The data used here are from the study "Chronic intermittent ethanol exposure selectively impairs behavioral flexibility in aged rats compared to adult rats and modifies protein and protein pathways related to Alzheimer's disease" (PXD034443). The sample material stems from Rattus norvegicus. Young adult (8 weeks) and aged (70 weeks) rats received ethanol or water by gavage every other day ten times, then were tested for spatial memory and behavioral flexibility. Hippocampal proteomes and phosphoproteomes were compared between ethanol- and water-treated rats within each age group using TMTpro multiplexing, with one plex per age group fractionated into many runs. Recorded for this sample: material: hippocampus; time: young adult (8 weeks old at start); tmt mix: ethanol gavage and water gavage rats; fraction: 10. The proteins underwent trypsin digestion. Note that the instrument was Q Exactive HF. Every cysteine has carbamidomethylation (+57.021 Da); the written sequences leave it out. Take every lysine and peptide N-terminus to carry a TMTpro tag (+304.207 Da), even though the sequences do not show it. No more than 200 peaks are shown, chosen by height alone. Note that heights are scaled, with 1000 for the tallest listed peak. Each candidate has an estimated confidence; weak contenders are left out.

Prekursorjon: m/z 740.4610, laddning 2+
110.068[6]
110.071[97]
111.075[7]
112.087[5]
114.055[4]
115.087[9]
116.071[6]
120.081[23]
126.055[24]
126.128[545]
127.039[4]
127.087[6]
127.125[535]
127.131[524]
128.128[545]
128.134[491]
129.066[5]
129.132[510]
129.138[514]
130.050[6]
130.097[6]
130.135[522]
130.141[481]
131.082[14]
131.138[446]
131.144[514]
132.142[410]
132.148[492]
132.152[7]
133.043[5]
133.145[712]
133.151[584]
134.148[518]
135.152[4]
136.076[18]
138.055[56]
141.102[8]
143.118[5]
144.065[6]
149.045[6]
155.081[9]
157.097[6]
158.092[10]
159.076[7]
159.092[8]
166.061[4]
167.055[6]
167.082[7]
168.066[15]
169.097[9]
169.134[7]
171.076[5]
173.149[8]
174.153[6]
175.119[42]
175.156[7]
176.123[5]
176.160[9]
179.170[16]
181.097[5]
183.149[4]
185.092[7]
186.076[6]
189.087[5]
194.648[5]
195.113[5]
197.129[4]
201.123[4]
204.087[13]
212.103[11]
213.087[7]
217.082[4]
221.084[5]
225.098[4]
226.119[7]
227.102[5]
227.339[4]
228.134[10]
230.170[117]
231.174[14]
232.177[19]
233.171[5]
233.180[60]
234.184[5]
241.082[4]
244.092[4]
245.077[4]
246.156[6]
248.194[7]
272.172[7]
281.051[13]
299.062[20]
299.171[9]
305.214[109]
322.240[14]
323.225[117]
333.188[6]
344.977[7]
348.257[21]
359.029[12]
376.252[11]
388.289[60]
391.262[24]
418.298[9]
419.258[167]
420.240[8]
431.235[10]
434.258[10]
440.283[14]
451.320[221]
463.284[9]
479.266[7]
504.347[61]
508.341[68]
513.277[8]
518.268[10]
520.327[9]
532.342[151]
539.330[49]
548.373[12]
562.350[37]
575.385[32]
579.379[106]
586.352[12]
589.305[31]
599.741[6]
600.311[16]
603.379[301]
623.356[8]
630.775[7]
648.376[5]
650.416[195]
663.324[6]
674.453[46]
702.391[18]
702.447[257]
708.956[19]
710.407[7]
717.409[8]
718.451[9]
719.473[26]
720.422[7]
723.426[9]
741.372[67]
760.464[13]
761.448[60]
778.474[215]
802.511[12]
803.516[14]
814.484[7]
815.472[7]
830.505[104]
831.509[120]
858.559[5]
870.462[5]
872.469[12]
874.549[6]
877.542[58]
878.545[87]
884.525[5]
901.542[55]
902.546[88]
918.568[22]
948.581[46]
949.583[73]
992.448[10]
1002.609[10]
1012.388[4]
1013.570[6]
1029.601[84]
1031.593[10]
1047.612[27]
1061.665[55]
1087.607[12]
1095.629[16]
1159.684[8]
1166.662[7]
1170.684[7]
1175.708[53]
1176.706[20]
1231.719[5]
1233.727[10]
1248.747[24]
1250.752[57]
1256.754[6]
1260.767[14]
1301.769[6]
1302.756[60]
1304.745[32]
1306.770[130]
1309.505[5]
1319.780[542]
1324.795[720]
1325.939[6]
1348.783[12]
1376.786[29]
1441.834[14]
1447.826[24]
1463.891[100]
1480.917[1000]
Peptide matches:
  NLAVQAQK: 99%
Modified residues: only the fixed ones; Formula: C53[13C]14H116N14[15N]4O18; Mass error: +0.6 ppm; Backbone bonds with an ion: 7 of 7; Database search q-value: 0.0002; Measured neutral mass: 1478.907 Da
What each peak is: 451.320 y1, 579.379 y2, 650.416 y3, 778.474 y4, 877.542 y5, 948.581 y6, 1061.665 y7, 419.258 b1, 532.342 b2, 603.379 b3, 702.447 b4, 830.505 b5, 901.542 b6, 1029.601 b7, 562.350 y2-NH3, 760.464 y4-H2O, 761.448 y4-NH3, 586.352 b3-NH3, 884.525 b6-NH3, 391.262 a1, 504.347 a2, 575.385 a3, 674.453 a4, 802.511 a5, 299.171 int(AVQ), 305.214 cleaved tag, 126.128 reporter, 127.125 reporter, 127.131 reporter, 128.128 reporter, 128.134 reporter, 129.132 reporter, 129.138 reporter, 130.135 reporter, 130.141 reporter, 131.138 reporter, 131.144 reporter, 132.142 reporter, 132.148 reporter, 132.152 reporter, 133.145 reporter, 133.151 reporter, 134.148 reporter, 135.152 reporter